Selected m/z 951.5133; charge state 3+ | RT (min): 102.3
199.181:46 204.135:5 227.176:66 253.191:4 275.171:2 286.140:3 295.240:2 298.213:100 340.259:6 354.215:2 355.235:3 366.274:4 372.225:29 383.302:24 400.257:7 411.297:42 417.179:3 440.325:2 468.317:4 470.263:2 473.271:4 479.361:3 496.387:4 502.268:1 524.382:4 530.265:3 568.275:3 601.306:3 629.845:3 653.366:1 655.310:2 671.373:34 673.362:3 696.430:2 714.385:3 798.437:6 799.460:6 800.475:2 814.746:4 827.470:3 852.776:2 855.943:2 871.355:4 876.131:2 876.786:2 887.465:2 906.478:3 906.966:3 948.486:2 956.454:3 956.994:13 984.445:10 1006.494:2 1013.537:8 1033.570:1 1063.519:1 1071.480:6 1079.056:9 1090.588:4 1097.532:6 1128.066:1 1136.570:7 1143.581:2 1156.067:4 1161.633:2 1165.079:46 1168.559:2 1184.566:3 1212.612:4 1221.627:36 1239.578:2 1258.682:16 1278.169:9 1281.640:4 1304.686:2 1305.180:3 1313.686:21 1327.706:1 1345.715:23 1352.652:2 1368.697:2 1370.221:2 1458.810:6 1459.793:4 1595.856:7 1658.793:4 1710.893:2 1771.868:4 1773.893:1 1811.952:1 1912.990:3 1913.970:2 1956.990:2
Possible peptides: {"ILAILGDMITTDHISPAGSFKPTTPAGK": 0.99}
Explained intensity: 83%
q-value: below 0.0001
Protein's organism: Paracoccus denitrificans
Annotation:
b(3): 298.21
b(2): 227.18
y(23)^2: 1165.08
a(2): 199.18
b(4): 411.30
y(24)^2: 1221.63
y(7): 671.37
y(4): 372.23
a(4): 383.30
y(14): 1345.72
y(26)^2: 1313.69
y(13): 1258.68
y(19)^2: 956.99
y(25)^2: 1278.17
y(21)^2: 1079.06
y(20)^2: 1013.54
y(16): 1595.86
y(22)^2: 1136.57
y(8): 799.46
y(16)^2: 798.44
y(15): 1458.81
y(2): 204.14
y(5): 473.27
b(5): 524.38
y(24)-18^2: 1212.61
y(11): 1090.59
a(5): 496.39
y(23)-18^2: 1156.07
y(13)^2: 629.85
y(18)^2: 906.48
internal LGDM: 417.18
internal AILG: 355.24
y(26)-17^2: 1305.18
y(14)^2: 673.36
b(8): 827.47
internal LGD: 286.14
y(19): 1912.99
y(17): 1710.89
y(26)^3: 876.13
b(7): 696.43
y(27)^2: 1370.22
y(12): 1161.63
y(19)-17^2: 948.49
y(4)-18: 354.22
y(3): 275.17
y(26)-18^2: 1304.69
y(17)^2: 855.94
y(22)-17^2: 1128.07
y(10): 1033.57
y(14)-18: 1327.71
y(7)-18: 653.37

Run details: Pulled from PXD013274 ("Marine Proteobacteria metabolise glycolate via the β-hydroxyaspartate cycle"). The sample was prepared from Paracoccus denitrificans PD1222. Recorded for this sample: strain: PD1222; material: cells; time: mid-exponential phase; extract: SDS lysate, tryptic peptides (SP3). Digestion was done with trypsin. The spectra were recorded on Q Exactive.